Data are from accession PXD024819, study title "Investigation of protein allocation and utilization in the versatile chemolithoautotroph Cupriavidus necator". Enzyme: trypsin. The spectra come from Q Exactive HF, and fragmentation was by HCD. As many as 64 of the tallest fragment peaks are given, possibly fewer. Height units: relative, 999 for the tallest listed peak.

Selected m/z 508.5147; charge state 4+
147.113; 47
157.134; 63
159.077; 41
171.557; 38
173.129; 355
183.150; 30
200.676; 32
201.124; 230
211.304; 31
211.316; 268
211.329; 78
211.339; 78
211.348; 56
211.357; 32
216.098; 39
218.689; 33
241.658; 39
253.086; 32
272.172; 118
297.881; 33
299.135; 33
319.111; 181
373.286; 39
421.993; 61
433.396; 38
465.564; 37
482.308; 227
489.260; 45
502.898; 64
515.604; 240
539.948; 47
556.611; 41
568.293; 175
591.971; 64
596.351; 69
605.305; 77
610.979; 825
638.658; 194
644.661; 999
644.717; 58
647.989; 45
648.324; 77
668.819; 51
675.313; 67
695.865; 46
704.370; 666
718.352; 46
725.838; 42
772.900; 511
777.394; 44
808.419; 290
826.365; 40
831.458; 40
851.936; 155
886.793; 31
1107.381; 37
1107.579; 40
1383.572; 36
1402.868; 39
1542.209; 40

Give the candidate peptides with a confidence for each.
VTGASAHGSRPEEGVNPLPR
Conf.: 99%

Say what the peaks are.
159.077 internal TG, 173.129 a2, 201.124 b2, 216.098 internal GAS, 241.658 y4 2+, 272.172 y2, 482.308 y4, 515.604 y14 3+, 568.293 y16 3+, 591.971 y17 3+, 596.351 y5, 610.979 y18 3+, 644.661 y19 3+, 668.819 b14 2+, 704.370 y13 2+, 718.352 b15 2+, 772.900 y14 2+, 808.419 y15 2+, 851.936 y16 2+, 1107.579 y10

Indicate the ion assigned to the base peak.
The ion observed at m/z 644.661 is y19 3+. It represents the last 19 residues (TGASAHGSRPEEGVNPLPR), charge 3+.